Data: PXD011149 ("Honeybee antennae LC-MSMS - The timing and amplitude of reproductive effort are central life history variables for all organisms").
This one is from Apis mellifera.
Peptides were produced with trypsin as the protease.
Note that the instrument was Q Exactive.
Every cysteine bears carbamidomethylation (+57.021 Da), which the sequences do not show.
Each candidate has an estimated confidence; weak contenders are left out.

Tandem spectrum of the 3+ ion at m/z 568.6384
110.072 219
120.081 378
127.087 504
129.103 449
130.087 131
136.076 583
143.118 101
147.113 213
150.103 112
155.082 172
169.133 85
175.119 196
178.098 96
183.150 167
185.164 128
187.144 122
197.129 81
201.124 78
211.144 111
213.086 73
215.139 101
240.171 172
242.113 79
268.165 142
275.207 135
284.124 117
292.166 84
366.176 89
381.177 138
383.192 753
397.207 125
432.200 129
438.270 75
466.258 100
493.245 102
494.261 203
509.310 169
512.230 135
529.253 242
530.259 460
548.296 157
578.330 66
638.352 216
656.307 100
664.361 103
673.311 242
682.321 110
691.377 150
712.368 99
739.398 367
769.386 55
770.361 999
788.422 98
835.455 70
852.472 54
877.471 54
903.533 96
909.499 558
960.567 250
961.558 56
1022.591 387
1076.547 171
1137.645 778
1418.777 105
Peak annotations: 129.103 [y1-H2O], 130.087 [y1-NH3], 136.076 [imm. Y], 147.113 [y1], 275.207 [y2], 284.124 [int(PDA)], 381.177 [int(PPDA)], 397.207 [int(PDAI)], 438.270 [y3], 494.261 [int(PPDAI)], 509.310 [y4], 638.352 [y5], 682.321 [b7], 739.398 [y6], 835.455 [y7-NH3], 852.472 [y7], 909.499 [y8], 1022.591 [y9], 1418.777 [y13]
Proposed sequence: MGPPDAILGLTEAYKK
Assignment confidence: very high, 99%
Could also be: none
Modifications: none
Elemental formula: C77H126N18O23S
Calculated mass: 1702.8964 Da
Precursor mass error: -1.8 ppm
Explained intensity: 33%
Cleavages seen: 10 of 15
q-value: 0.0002
Observed mass: 1702.893 Da